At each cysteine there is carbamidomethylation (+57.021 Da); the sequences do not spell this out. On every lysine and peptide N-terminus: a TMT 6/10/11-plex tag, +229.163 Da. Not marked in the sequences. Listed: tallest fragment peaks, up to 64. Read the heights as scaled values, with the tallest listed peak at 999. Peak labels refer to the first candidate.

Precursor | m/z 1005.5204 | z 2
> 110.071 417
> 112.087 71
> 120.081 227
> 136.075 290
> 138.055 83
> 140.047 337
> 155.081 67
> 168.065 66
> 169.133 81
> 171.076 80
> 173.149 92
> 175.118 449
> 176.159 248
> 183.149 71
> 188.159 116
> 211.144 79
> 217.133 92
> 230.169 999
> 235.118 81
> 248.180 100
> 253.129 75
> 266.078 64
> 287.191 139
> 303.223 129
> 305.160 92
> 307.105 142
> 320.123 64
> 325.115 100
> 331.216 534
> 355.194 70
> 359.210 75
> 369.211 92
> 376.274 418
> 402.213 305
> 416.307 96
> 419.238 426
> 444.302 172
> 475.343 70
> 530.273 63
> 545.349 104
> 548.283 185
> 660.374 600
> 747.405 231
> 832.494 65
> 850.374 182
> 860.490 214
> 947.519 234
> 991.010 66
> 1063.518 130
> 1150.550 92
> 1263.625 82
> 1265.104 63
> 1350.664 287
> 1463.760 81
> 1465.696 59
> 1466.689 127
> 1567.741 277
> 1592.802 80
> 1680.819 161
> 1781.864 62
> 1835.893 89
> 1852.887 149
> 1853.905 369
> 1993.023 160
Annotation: y1 175.12, y3 419.24, y4 548.28, y8 1063.52, y9 1150.55, y10 1263.63, y11 1350.66, y12 1465.70, b1 331.22, b2 444.30, b3 545.35, b4 660.37, b5 747.41, b6 860.49, b7 947.52, y2-NH3 305.16, y3-NH3 402.21, y4-H2O 530.27, y6-NH3 850.37, a1 303.22, a2 416.31, a6 832.49, W(kyn)E internal 320.12, immonium R-NH3 112.09, immonium F 120.08, tag ion 230.17
Peptide call: TITDSISPVW(kyn)EEPFR
Probability: 0.85
Lower-ranked matches: something else 0.15
Elemental formula: C88[13C]4H141N20[15N]O29; Theoretical neutral mass: 2009.0309 Da; Precursor mass error: -2.3 ppm; Cleavages seen: 10 of 14; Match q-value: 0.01; Protein match: Uncharacterized protein (NEMVEDRAFT_v1g247335, A7STM9); Residues: 500-514; Taxon: Nematostella vectensis; Precursor neutral mass: 2009.026 Da

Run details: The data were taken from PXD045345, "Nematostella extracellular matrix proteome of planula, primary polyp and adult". Taxon: Nematostella vectensis. Sample details: material: decellularized mesoglea (extracellular matrix). The enzyme used for digestion was trypsin. The mass spectrometer used for acquisition was Q Exactive.